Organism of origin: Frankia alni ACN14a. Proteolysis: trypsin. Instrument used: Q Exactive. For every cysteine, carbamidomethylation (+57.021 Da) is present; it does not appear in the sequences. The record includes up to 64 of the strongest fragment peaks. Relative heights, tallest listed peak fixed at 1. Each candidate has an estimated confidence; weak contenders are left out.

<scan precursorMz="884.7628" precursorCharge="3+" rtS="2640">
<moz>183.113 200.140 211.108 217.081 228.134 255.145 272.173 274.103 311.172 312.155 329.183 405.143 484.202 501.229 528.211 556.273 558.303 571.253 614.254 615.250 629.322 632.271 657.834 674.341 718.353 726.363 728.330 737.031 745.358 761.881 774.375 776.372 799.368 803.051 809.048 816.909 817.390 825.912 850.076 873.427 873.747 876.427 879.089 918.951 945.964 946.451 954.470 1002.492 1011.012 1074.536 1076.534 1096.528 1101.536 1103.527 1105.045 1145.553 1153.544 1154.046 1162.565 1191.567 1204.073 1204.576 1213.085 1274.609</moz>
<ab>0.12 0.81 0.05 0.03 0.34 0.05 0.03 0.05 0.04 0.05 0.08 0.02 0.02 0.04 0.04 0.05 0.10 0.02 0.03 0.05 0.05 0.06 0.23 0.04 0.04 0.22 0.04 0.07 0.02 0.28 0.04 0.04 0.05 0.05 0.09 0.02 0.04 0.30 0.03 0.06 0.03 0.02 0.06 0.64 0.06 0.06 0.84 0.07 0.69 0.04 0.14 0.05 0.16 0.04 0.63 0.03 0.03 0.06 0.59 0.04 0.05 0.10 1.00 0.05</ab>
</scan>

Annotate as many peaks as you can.
272.17 is y2 +PR; 558.30 is y6; 774.38 is y8 +SE; 1101.54 is y11 +PMV; 629.32 is y12++ +R; 657.83 is y13++ +G; 726.36 is y14++ +H; 761.88 is y15++ +A; 825.91 is y16++ +Q; 918.95 is y17++ +W; 954.47 is y18++ +A; 1011.01 is y19++ +L; 1076.53 is y20++ +M; 1105.05 is y21++ +G; 1162.57 is y22++ +D; 1213.09 is y23++ +T; 228.13 is b2 +NL; 329.18 is b3 +T; 501.23 is b5 +DG; 632.27 is b6 +M; 745.36 is b7 +L; 776.37 is b14++; 255.15 is y2-NH3; 816.91 is y16-H2O++; 817.39 is y16-NH3++; 945.96 is y18-NH3++; 1002.49 is y19-NH3++; 1096.53 is y21-NH3++; 1153.54 is y22-H2O++; 1154.05 is y22-NH3++; 1204.07 is y23-H2O++; 1204.58 is y23-NH3++; 211.11 is b2-NH3; 311.17 is b3-H2O; 312.16 is b3-NH3; 484.20 is b5-NH3; 614.25 is b6-H2O; 615.25 is b6-NH3; 728.33 is b7-NH3; 799.37 is b8-NH3; 200.14 is a2; 879.09 is precursor-NH3+++; 217.08 is TD internal; 274.10 is TDG internal; 405.14 is TDGM internal

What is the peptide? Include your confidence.
1. NLTDGMLAWQAHGRPMVSESGAAPR [firm]